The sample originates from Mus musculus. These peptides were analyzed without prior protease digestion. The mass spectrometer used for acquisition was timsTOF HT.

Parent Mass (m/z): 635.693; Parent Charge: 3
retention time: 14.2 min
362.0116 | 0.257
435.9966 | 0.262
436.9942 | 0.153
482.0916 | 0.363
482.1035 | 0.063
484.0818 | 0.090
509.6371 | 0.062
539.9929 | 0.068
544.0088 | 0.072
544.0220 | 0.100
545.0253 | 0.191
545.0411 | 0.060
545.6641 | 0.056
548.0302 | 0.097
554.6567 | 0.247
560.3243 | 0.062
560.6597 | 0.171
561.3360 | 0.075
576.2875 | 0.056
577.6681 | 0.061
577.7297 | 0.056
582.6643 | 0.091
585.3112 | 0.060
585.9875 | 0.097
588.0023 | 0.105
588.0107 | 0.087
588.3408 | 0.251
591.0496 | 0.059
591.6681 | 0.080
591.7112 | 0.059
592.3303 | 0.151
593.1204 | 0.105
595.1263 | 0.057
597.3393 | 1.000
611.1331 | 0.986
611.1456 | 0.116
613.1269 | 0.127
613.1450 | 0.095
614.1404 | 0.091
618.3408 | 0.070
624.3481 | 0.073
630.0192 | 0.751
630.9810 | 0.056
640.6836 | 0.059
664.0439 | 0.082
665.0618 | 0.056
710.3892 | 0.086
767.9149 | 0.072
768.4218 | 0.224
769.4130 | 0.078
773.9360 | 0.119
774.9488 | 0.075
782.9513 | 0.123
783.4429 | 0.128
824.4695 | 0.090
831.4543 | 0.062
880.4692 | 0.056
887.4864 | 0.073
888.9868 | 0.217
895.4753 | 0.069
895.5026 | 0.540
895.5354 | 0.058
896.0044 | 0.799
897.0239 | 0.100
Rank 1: KELPSGKKYLRYTPQP
Reliability: 0.90
PTMs: none | Order taken from the database: P4-T13, P14-Q15
Assigned peaks: 630.0192: p-NH3^3+, 710.3892: y12-H2O^2+, 767.9149: y13^2+, 773.9360: b13-H2O^2+, 782.9513: b13^2+, 824.4695: y14^2+, 880.4692: y15-NH3^2+, 888.9868: y15^2+, 895.5026: b15^2+, 896.0044: b15^2+ M+1